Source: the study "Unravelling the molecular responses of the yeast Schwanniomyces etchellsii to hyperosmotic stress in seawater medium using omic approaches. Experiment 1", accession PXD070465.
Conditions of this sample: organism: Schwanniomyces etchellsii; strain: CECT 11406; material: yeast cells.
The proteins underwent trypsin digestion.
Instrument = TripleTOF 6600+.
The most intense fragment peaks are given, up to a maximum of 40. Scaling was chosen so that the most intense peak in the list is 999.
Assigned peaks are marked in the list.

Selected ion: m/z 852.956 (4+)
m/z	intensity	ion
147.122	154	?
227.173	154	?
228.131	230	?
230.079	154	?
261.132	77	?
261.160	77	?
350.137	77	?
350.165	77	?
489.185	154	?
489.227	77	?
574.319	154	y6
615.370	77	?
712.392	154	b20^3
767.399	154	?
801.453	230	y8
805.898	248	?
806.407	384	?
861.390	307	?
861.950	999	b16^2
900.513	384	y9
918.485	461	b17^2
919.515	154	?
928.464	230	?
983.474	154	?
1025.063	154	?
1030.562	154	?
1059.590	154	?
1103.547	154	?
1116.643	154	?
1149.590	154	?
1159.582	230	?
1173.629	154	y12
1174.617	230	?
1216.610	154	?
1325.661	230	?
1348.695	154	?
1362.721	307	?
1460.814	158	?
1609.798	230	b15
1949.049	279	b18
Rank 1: ALKGGYTVHQVENPDIIIVSTGSEVNIAVEGAK - 90%
Modified residues: none | Molecular formula: C150H246N40O50 | Neutral mass: 3407.795 Da | Stretches of unproven order: A1-D15, V19-S20, G22-E24, N26-I27, A28-K33